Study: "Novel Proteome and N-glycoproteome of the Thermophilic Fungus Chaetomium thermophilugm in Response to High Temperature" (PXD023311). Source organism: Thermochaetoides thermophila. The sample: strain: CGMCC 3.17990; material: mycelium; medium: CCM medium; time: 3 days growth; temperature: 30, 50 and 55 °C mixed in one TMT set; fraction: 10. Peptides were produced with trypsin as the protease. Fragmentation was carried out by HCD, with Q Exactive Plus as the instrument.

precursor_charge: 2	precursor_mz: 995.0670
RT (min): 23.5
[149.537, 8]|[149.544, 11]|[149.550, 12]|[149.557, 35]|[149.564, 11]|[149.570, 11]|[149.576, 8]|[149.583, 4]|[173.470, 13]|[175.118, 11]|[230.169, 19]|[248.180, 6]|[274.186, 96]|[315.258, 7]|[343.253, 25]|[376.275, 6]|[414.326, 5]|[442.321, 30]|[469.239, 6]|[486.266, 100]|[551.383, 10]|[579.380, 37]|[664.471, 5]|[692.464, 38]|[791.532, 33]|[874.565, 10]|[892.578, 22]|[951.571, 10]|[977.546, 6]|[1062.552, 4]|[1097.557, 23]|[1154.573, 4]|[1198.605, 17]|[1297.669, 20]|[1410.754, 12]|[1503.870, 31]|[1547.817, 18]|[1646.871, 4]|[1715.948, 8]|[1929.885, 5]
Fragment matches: y1 175.118, y2 274.186, y4 486.266, y11 1097.557, y12 1198.605, y13 1297.669, y14 1410.754, y15 1547.817, y16 1646.871, b1 343.253, b2 442.321, b3 579.380, b4 692.464, b5 791.532, b6 892.578, b13 1503.870, b15 1715.948, y4-NH3 469.239, b6-H2O 874.565, a1 315.258, a2 414.326, a3 551.383, a4 664.471, whole tag 230.169
Peptide: [+229.1629]-LVHLVTPSGVGVDPDVR, 0.99
Calculated monoisotopic mass: 1988.1258 Da
Precursor mass error: -3.2 ppm
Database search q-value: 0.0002
Protein match: Acetyl-CoA hydrolase (CTHT_0015140, G0S1X1)
Neutral mass: 1988.119 Da